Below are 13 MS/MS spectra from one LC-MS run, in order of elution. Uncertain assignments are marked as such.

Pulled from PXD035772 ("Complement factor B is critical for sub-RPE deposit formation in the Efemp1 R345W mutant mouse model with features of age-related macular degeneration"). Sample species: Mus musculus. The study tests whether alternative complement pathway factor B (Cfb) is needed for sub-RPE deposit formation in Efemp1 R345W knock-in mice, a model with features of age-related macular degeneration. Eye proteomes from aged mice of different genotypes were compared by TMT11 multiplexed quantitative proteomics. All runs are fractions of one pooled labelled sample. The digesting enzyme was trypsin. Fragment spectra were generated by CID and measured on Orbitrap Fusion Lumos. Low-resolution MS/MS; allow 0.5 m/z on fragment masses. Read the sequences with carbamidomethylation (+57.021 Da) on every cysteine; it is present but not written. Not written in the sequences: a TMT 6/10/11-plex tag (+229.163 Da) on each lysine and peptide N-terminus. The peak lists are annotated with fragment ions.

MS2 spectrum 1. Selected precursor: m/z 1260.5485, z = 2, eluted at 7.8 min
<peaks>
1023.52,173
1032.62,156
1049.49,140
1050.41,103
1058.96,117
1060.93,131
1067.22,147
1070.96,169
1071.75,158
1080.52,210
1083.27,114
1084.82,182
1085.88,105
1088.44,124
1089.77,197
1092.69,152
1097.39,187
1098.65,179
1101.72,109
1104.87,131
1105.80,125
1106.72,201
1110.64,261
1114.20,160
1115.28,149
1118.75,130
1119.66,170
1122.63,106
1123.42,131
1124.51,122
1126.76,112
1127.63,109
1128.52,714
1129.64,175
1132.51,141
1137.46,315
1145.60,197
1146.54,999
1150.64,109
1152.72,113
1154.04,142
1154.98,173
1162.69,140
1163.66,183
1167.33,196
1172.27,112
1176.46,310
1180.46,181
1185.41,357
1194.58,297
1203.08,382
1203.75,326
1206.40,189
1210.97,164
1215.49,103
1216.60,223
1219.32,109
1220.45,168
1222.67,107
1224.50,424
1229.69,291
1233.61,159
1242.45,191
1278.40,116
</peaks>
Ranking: no reliable match

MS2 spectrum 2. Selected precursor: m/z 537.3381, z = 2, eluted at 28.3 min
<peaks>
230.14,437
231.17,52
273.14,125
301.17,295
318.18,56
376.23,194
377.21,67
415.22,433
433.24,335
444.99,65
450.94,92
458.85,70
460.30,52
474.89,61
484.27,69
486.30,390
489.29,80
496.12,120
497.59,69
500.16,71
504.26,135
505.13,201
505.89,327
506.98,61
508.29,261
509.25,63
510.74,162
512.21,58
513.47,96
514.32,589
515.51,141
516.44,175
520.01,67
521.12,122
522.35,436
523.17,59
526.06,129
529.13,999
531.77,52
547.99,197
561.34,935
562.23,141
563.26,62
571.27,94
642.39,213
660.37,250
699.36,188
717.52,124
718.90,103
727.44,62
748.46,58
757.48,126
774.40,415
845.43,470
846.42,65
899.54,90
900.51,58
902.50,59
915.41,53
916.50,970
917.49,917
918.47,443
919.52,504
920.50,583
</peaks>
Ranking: no confident match

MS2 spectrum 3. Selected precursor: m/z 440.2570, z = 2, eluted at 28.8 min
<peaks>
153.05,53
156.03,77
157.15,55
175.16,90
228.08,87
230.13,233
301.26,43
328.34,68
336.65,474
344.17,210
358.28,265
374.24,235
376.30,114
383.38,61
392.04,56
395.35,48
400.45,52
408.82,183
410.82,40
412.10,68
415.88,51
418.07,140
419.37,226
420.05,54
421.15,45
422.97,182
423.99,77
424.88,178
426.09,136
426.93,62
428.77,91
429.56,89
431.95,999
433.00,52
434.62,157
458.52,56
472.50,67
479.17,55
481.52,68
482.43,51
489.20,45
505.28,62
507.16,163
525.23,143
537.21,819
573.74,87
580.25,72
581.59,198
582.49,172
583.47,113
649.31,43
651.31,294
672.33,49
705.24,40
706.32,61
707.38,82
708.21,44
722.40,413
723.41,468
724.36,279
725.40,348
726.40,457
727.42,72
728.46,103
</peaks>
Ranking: no peptide assigned

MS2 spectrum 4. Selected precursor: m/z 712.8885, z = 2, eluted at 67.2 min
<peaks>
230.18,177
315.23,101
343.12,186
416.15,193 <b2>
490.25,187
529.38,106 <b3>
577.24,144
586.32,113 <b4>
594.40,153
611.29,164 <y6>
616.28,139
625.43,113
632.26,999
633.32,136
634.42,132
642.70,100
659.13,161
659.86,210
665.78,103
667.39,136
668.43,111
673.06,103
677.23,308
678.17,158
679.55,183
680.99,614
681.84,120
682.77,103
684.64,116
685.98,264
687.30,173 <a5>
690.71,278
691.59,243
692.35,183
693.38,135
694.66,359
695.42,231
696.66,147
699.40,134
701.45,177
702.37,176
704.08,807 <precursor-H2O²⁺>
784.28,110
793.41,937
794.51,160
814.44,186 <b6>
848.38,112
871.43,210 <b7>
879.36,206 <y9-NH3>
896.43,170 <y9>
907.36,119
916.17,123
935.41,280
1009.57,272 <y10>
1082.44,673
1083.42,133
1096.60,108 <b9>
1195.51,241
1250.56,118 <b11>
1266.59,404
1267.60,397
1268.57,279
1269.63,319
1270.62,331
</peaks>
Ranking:
* GELGEVGPQGPR | fairly high

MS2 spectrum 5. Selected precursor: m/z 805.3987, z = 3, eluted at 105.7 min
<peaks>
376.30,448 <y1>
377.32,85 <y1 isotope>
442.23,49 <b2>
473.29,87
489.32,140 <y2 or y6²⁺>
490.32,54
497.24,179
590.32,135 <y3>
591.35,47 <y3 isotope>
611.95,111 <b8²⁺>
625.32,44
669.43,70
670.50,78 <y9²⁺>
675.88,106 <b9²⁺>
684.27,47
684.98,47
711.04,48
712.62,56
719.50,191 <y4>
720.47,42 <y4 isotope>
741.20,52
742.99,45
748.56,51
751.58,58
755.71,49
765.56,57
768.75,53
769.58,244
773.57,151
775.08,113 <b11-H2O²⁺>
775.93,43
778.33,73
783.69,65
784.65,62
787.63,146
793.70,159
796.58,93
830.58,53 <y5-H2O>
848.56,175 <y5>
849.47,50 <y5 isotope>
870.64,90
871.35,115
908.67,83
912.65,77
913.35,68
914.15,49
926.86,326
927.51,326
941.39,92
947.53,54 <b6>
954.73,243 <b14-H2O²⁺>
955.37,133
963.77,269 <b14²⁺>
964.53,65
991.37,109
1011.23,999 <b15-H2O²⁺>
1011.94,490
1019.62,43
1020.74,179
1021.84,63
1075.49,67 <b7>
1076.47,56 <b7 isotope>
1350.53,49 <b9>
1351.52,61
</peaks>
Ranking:
* IVDTCEQM[Oxidation]QSEEETIK | fairly high

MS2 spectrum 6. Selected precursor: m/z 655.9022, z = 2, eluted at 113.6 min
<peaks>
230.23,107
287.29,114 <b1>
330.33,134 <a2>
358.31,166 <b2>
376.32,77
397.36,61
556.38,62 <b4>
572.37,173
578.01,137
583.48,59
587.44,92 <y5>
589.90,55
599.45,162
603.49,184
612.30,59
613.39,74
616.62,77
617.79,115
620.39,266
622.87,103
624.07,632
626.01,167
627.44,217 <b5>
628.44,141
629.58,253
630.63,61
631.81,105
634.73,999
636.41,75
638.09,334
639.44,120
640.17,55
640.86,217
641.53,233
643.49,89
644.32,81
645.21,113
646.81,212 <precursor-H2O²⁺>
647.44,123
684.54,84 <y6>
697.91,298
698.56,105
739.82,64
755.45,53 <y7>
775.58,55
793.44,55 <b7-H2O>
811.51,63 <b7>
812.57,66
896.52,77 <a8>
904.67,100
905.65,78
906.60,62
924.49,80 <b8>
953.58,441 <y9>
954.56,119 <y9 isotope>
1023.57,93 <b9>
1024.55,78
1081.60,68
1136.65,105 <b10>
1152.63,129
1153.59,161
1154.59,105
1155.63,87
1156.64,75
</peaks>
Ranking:
* GAPTAPSLVLR | high

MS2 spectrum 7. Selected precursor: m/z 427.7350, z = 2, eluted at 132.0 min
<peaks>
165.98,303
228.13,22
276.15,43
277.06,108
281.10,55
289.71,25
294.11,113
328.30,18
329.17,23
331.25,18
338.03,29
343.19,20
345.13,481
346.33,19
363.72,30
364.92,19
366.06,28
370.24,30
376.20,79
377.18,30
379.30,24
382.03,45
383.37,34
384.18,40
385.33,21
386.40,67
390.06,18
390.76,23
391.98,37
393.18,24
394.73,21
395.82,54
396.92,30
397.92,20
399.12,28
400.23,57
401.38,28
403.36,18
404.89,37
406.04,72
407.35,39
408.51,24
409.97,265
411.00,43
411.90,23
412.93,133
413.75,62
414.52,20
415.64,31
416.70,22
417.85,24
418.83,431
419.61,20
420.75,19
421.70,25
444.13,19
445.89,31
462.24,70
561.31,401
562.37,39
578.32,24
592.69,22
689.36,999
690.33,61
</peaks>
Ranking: not identified

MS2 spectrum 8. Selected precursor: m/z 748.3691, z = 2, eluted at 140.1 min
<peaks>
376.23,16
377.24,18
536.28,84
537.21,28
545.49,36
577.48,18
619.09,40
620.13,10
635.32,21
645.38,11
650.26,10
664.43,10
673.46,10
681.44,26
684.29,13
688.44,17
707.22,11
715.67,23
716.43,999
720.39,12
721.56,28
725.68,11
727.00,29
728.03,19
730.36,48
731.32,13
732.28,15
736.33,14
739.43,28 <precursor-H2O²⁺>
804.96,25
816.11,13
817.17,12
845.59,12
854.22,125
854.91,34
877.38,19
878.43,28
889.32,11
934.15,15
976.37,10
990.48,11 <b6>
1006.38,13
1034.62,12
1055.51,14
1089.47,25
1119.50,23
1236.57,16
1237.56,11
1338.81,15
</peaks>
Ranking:
* M[Oxidation]LEEELEAMR | fairly high

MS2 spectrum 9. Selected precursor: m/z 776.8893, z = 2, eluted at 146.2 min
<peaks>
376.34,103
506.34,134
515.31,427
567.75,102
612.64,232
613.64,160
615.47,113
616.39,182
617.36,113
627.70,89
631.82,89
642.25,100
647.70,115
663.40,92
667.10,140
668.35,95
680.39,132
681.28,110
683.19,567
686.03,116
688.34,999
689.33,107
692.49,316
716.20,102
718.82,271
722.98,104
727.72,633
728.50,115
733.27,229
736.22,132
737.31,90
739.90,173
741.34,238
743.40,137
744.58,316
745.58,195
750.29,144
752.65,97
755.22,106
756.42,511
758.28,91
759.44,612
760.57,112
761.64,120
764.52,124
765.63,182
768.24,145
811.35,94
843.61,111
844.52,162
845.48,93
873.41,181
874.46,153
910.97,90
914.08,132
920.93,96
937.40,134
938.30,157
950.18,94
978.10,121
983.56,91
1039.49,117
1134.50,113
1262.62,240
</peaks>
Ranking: unknown

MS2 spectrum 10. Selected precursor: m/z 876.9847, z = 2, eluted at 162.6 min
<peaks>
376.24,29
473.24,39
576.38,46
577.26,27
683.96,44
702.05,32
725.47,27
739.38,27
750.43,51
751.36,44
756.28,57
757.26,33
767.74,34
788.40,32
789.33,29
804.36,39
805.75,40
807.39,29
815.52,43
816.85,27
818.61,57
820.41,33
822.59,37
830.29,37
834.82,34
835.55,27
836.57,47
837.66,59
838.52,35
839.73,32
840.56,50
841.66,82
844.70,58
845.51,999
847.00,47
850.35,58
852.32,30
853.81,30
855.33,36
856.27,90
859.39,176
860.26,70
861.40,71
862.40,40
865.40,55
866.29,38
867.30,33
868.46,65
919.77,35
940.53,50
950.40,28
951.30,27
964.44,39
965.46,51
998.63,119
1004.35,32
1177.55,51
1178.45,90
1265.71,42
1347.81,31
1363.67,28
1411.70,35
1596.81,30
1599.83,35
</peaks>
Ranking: no reliable match

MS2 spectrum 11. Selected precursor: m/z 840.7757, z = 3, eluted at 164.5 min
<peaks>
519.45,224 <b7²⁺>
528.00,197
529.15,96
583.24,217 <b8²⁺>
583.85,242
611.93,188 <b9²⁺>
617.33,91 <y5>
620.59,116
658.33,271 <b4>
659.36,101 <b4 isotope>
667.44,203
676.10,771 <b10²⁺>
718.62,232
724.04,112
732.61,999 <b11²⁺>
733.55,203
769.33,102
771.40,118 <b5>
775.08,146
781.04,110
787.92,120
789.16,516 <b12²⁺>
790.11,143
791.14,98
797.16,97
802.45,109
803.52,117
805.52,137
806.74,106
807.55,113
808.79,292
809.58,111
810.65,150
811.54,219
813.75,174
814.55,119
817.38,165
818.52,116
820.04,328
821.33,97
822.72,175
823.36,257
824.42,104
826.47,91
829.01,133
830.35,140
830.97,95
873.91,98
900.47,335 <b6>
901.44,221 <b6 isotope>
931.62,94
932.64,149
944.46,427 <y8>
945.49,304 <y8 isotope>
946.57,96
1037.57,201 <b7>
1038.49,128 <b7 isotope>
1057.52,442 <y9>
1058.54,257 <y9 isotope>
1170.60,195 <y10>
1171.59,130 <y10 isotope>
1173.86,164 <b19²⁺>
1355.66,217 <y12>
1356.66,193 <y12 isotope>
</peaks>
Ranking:
* AELDLEHQGQLLTPEEVVDR | high

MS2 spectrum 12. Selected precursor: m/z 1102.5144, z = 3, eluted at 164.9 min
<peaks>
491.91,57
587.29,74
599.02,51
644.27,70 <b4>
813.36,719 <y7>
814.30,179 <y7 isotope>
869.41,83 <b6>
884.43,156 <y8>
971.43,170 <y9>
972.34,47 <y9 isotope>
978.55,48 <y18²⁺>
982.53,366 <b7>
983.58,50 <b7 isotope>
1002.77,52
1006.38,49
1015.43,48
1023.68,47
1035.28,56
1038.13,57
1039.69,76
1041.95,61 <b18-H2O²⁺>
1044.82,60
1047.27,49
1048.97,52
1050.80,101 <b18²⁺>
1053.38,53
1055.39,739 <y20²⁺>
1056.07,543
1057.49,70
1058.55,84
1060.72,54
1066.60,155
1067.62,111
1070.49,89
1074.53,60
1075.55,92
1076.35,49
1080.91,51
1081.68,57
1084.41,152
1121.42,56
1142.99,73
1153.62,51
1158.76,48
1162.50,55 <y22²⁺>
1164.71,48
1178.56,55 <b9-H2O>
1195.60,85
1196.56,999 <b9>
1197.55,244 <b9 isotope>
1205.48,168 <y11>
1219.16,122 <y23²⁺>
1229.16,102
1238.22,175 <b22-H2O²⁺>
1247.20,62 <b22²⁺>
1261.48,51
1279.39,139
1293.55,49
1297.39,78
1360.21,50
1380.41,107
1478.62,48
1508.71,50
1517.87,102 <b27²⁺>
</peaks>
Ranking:
* DELGPQLLTPGQM[Oxidation]GDSSESFSAPEDEAPR | fairly high

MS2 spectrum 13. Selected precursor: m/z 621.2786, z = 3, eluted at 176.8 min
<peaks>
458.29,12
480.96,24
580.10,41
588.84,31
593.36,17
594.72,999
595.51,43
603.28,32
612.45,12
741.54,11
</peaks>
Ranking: none found